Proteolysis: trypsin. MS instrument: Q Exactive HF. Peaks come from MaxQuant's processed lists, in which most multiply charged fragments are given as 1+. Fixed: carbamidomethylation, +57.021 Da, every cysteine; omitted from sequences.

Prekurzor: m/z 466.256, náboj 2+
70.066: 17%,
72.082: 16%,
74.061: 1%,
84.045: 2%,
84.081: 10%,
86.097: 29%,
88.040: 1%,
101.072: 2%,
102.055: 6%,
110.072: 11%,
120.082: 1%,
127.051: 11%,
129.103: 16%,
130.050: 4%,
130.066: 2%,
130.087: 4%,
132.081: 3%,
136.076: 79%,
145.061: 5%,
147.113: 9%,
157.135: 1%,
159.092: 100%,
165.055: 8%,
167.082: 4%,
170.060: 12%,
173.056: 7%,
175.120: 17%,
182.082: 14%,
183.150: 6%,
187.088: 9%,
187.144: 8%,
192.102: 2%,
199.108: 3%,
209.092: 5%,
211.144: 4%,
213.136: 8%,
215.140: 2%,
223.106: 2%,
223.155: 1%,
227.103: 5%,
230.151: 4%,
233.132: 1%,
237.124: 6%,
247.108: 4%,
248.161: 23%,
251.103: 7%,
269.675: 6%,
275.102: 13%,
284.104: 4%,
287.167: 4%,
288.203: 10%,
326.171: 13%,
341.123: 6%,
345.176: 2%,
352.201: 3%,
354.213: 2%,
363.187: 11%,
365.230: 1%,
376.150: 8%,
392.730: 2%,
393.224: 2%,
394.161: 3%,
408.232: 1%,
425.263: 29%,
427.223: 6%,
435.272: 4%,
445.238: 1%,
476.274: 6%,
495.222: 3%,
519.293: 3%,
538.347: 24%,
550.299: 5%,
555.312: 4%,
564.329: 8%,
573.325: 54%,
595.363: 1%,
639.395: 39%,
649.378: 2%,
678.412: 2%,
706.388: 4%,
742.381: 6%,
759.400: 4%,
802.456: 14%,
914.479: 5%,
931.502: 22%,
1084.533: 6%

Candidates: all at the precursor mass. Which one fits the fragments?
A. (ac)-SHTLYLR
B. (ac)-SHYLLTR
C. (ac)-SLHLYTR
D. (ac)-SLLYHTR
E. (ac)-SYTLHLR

(E)
b and y ions matched to peaks: 4 for A, 3 for B, 3 for C, 3 for D and 9 for E.

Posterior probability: 0.90
Identified fragments:
136.076 Y immonium
639.395 y5+
86.097 L/I immonium
425.263 y3+
538.347 y4+
931.502 precursor+
175.120 y1+
802.456 y6+
275.102 b2-H2O+
110.072 H immonium
288.203 y2+
376.150 b3-H2O+
102.055 a1+
269.675 y4++
130.050 b1+
352.201 internal TLH
394.161 b3+
393.224 y6-NH3++
392.730 y6-H2O++
74.061 T immonium
408.232 y3-NH3+